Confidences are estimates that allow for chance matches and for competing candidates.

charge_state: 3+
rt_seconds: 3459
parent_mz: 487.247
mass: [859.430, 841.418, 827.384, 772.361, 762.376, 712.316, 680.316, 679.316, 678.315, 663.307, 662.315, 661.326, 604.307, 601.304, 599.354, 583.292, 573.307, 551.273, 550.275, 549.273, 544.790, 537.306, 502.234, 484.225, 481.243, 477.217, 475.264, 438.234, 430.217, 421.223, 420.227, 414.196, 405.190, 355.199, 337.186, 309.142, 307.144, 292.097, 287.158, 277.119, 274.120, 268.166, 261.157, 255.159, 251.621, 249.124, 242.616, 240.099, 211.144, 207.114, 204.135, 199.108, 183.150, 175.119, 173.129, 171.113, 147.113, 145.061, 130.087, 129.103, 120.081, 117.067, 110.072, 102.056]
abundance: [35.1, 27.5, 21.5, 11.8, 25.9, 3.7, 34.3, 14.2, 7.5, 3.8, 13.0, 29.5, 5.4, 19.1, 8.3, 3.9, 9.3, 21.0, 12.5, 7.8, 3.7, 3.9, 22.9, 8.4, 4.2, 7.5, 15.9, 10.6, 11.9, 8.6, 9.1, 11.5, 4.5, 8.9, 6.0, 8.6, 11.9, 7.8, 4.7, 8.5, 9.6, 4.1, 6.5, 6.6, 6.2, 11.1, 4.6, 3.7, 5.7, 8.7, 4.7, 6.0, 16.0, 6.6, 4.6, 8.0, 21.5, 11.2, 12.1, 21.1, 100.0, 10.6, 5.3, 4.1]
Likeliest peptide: PLGSM[Oxidation]VPTGETQAR
Estimated confidence: 0.99
Molecular formula: C60H102N18O22S; Monoisotopic mass: 1458.7137 Da; Explained intensity: 37%; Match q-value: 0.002; Protein: Flavin-containing monooxygenase 1 (Fmo1, P50285); Residues: 374-387; Order not fixed by the main ion series: P1-L2, T11-A13
Peak annotations: 102.06 (immonium E), 175.12 (y1), 183.15 (a2), 211.14 (b2), 268.17 (b3), 292.10 (internal GSM[Oxidation]), 337.19 (b4-18), 355.20 (b4), 430.22 (y8(2+)), 438.23 (b5-64), 475.26 (y4), 481.24 (parent-18(3+)), 484.23 (b5-18), 502.23 (b5), 537.31 (b6-64), 573.31 (a6), 583.29 (b6-18), 601.30 (b6), 604.31 (y5), 661.33 (y6), 762.38 (y7), 841.42 (y8-18), 859.43 (y8)

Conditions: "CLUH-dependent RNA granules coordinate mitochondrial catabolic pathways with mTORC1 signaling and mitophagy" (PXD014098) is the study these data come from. Sample organism: Mus musculus. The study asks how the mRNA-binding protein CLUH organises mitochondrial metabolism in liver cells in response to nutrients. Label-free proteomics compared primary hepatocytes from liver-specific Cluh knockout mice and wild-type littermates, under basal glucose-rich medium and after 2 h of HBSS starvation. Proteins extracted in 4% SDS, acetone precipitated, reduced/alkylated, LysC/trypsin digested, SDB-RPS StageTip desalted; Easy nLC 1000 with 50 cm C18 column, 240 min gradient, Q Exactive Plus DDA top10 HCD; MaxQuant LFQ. Experimental condition: material: primary hepatocytes; genotype: liver-specific Cluh knockout. The proteins underwent trypsin digestion. Fragmentation = HCD.